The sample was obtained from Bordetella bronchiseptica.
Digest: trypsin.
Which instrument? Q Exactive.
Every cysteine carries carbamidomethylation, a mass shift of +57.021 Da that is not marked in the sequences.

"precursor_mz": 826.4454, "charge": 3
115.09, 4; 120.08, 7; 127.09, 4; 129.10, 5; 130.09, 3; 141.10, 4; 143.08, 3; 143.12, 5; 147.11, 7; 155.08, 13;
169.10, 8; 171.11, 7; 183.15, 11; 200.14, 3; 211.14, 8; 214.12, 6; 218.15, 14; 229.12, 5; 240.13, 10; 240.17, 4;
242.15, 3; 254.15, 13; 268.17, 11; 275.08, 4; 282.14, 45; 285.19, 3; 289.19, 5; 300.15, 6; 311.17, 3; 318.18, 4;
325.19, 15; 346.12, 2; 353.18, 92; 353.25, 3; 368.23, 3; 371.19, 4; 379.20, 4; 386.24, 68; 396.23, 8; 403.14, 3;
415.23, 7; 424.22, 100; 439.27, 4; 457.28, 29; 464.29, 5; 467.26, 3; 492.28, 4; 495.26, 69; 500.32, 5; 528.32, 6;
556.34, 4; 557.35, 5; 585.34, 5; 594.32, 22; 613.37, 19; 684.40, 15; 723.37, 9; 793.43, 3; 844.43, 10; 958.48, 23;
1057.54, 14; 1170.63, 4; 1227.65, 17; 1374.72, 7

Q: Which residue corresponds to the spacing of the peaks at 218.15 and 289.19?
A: Gap 71.04: alanine (A), residue mass 71.04.

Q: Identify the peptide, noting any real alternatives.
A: (pyro)-QAVAAAVELGPLFGLVNCAGVAPAAK
Confidence: very strong

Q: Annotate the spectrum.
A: b5 424.22, b4 353.18, b6 495.26, y4 386.24, b3 282.14, y5 457.28, y10 958.48, b7 594.32, y7 613.37, y13 1227.65, y8 684.40, a4 325.19, y2 218.15, y11 1057.54, a2 155.08, a3 254.15, LGP internal 268.17, PL-CO internal 183.15, APA internal 240.13, y9 844.43, b8 723.37, AP internal 169.10, a5 396.23, PL internal 211.14, AV internal 171.11, y14 1374.72, F immonium 120.08, GPLF internal 415.23, y1 147.11, PLFGL internal 528.32, AVE internal 300.15, VN internal 214.12, y1-H2O 129.10, VE internal 229.12, y3 289.19, AV-CO internal 143.12, y12 1170.63, AAVE internal 371.19, AP-CO internal 141.10, LFG internal 318.18, NC internal 275.08, AA-CO internal 115.09, y6 556.34, y4-H2O 368.23, AA internal 143.08, NCAG internal 403.14, AVA internal 242.15, a6 467.26, y1-NH3 130.09, APAA internal 311.17, y2-H2O 200.14, NCA internal 346.12

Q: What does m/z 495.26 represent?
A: The ion at m/z 495.26 is b6, corresponding to the first 6 residues (QAVAAA), charge 1+.

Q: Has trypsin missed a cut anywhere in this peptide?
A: Zero.

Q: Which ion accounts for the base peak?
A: That's b5 at m/z 424.22, in other words the first 5 residues (QAVAA), charge 1+.

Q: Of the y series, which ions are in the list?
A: y1, y2, y3, y4, y5, y6, y7, y8, y9, y10, y11, y12, y13 and y14.